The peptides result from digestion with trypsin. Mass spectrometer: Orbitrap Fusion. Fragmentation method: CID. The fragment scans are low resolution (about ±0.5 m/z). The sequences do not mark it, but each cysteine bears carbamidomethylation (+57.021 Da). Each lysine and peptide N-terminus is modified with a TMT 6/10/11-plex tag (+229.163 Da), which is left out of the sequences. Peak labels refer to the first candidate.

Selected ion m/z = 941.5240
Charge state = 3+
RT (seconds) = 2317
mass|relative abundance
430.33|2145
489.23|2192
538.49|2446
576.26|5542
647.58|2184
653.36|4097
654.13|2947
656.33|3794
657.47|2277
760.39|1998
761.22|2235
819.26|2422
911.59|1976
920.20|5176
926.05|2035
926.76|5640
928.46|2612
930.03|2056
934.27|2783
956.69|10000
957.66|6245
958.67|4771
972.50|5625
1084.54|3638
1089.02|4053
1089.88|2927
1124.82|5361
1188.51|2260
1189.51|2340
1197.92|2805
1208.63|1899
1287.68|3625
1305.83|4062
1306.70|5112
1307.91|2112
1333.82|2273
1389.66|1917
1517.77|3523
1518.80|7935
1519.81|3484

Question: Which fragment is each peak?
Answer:
430.33 b2
489.23 y2
576.26 y3
647.58 y4
653.36 y10++
656.33 b4 or y16+++
760.39 y5
926.05 y15++
934.27 b16++
956.69 y7
957.66 y7 M+1
972.50 b8
1084.54 y19++
1089.02 b19++
1188.51 b10
1208.63 y9
1287.68 b11
1305.83 y10
1517.77 b13

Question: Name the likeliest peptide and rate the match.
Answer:
#1 SILLGSGDSEVTEPDHPVLASIK (almost certain)

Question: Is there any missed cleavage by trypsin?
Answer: None present.

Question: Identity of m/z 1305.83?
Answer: Ion: y10. m/z: 1305.83. Corresponds to the last 10 residues (PDHPVLASIK), charge 1+.